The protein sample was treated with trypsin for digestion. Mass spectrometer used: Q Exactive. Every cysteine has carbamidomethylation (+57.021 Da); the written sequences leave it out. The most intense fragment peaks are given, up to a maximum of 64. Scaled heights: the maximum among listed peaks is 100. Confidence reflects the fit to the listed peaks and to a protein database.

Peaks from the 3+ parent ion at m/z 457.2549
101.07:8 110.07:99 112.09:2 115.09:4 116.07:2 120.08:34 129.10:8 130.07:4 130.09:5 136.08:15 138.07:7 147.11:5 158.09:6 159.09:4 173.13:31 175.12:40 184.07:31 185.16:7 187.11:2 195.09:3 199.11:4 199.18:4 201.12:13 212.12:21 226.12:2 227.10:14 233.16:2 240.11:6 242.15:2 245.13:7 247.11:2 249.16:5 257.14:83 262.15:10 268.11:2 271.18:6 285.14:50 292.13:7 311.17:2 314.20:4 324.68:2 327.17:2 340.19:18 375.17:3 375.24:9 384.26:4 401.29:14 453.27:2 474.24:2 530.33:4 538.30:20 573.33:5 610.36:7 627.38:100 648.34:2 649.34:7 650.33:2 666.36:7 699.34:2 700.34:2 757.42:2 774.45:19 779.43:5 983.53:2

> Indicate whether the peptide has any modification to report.
The answer is no.

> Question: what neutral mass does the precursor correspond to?
With 1.00728 as the proton mass, (m/z − 1.00728) × 3 = 1368.743 Da.

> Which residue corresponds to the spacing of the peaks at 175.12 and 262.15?
The two peaks differ by 87.03; this matches serine (S), residue mass 87.03.

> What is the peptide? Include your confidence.
  TVVSGFLQYISR	firm

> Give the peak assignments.
175.12 [y1]; 262.15 [y2]; 375.24 [y3]; 538.30 [y4]; 666.36 [y5]; 779.43 [y6]; 983.53 [y8]; 201.12 [b2]; 158.09 [y1-NH3]; 245.13 [y2-NH3]; 648.34 [y5-H2O]; 649.34 [y5-NH3]; 324.68 [y5-H2O++]; 173.13 [a2]; 292.13 [internal SGF]; 101.07 [imm(Q)]; 112.09 [imm(R-NH3)]; 120.08 [imm(F)]; 136.08 [imm(Y)]

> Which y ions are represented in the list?
y1, y2, y3, y4, y5, y6 and y8.

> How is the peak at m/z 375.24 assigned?
What appears at m/z 375.24 is y3, namely the last 3 residues (ISR), charge 1+.